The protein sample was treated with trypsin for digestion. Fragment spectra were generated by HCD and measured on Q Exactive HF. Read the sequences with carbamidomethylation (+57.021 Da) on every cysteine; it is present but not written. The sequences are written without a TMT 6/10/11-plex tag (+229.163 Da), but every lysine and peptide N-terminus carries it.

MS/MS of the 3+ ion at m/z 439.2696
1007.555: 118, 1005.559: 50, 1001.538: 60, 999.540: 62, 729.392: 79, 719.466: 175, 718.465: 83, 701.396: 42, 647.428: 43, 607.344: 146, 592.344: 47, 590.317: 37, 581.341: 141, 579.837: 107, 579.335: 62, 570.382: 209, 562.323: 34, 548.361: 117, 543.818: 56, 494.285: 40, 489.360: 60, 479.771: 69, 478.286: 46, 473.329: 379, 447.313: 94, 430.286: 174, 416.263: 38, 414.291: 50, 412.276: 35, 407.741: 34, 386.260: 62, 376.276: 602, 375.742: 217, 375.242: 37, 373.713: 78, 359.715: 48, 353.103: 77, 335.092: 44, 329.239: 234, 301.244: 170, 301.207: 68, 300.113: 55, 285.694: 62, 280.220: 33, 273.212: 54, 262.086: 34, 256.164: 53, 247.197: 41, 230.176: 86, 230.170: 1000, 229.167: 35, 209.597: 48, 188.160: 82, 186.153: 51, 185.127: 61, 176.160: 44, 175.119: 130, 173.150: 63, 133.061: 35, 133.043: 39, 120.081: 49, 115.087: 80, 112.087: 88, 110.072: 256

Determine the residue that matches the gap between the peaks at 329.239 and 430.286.
The gap comes to 101.047. The residue that fits is threonine (T), residue mass 101.048.

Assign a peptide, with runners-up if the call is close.
1) VTCRPPK (prob. 99%)

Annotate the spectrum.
{"376.28": "y1", "473.33": "y2", "570.38": "y3", "285.69": "y3(2+)", "494.29": "y6(2+)", "329.24": "b1", "430.29": "b2", "590.32": "b3", "373.71": "b4(2+)", "412.28": "b2-H2O", "729.39": "b4-NH3", "301.24": "a1", "562.32": "a3", "112.09": "Imm-R-NH3", "133.04": "Imm-C(cam)", "230.17": "whole tag"}

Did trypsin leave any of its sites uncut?
Zero missed sites.